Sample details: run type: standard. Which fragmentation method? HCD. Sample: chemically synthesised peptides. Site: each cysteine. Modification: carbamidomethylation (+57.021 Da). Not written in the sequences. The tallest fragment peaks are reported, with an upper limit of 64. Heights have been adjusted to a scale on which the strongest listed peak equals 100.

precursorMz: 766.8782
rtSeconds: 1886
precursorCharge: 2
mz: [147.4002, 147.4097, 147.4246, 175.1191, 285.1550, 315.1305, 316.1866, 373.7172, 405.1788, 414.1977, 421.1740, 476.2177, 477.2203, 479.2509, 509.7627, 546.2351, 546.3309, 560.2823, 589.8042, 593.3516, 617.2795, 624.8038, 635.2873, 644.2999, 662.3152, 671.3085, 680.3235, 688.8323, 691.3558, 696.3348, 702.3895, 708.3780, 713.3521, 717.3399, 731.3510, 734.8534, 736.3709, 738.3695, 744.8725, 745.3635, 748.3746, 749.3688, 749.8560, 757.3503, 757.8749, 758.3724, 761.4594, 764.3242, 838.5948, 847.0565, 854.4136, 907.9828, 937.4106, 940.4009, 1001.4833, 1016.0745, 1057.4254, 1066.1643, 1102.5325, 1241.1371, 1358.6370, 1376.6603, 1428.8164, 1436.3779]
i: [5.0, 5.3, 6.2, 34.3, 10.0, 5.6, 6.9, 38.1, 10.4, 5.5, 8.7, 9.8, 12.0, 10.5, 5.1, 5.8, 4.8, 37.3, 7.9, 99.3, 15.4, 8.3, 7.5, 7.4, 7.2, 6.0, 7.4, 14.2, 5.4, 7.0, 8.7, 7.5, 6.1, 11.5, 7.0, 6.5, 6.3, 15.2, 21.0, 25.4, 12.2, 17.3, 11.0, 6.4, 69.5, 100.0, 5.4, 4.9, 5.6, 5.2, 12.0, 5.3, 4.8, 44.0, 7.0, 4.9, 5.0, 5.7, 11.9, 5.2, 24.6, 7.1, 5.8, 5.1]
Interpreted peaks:
175.12  y1 +R
593.35  y4 +VYR
708.38  y5 +D
509.76  y7(2+) +FY
560.28  y8(2+) +T
624.80  y9(2+) +E
1376.66  y10 +Q
688.83  y10(2+)
717.34  y11(2+) +G
285.16  b3 +VGQ
414.20  b4 +E
662.32  b6 +TF
940.40  b8 +YD
1358.64  b11 +VYR
691.36  y5-NH3
854.41  y6-NH3
1001.48  y7-NH3
1102.53  y8-NH3
680.32  y10-NH3(2+)
644.30  b6-H2O
671.31  b11-NH3(2+)
757.87  precursor-H2O(2+)
315.13  GQE internal
758.37  precursor-H2O(2+) isotope
Peptide matches:
1) VGQETFYDVYRR (almost certain, 99%)
Chemical formula: C69H101N19O21 | Theoretical neutral mass: 1531.7419 Da | Precursor error: -0.1 ppm | Explained intensity: 60% | Order taken from the database: V9-R11